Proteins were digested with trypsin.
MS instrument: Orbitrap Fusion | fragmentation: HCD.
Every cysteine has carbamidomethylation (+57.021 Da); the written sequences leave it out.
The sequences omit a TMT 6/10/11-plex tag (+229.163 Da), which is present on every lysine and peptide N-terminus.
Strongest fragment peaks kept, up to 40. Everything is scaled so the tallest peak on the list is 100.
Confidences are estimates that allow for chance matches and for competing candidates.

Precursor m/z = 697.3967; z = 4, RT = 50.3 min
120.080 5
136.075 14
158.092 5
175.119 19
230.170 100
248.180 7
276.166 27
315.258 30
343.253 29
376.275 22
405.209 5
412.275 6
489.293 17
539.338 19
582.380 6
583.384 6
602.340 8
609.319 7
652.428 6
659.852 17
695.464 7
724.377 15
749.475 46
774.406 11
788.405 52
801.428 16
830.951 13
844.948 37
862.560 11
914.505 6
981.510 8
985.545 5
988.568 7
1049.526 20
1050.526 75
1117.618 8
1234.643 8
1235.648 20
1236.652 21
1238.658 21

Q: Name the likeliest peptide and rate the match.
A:
* EFGGKPEDEQLHVLPLYK: 0.99

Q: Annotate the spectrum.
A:
* 120.080 = immonium F
* 136.075 = immonium Y
* 230.170 = whole tag
* 376.275 = y1+
* 489.293 = b5++
* 539.338 = y2+
* 602.340 = b7++
* 609.319 = b12+++
* 652.428 = y3+
* 659.852 = b8++
* 724.377 = b9++
* 749.475 = y4+
* 788.405 = b10++
* 844.948 = b11++
* 862.560 = y5+

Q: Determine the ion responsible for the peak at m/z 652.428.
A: For m/z 652.428, the assignment is y3+: the last 3 residues (LYK), charge 1+.

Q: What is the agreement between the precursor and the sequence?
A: From the calculated m/z, 697.3979, an error of -1.7 ppm follows.